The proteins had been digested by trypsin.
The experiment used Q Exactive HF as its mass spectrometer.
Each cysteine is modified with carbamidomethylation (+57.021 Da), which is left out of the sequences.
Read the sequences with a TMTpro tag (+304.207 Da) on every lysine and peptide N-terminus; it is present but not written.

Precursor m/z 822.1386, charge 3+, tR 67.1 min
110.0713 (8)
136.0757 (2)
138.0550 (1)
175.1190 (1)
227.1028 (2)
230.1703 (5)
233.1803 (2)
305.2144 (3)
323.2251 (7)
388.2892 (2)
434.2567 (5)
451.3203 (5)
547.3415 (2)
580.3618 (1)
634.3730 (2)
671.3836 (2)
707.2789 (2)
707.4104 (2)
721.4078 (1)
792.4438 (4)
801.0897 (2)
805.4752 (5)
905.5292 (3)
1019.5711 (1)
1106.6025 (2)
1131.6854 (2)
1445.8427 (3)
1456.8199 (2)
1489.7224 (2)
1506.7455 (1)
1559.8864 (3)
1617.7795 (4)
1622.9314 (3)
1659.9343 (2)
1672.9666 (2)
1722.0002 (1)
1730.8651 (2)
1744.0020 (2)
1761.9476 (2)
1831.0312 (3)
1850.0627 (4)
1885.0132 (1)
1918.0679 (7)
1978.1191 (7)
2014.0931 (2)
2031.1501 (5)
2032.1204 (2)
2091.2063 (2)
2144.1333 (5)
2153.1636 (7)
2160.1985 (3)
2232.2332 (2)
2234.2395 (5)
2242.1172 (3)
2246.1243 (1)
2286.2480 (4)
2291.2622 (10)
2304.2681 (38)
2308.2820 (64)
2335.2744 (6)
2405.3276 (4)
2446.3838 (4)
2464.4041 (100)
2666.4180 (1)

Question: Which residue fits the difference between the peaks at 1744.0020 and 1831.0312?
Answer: The match is serine (S): gap 87.0292, residue mass 87.0320.

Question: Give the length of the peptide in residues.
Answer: 17 residues.

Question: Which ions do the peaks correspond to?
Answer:
intact tag: 305.2144
b1: 434.2567
y1: 451.3203
b2: 547.3415
y2: 580.3618
b3: 634.3730
b4: 721.4078
b5: 792.4438
y4: 805.4752
b6: 905.5292
b7: 1019.5711
b8: 1106.6025
y7: 1131.6854
y10: 1445.8427
y11: 1559.8864
b13: 1659.9343
y12: 1672.9666
y13: 1744.0020
y14: 1831.0312
y15: 1918.0679
b16: 2014.0931
y16: 2031.1501
prec: 2464.4041

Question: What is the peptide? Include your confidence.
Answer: EISSALNSQVGIRPQEK
Confidence: 99%

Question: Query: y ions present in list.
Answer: y1, y2, y4, y7, y10, y11, y12, y13, y14, y15 and y16.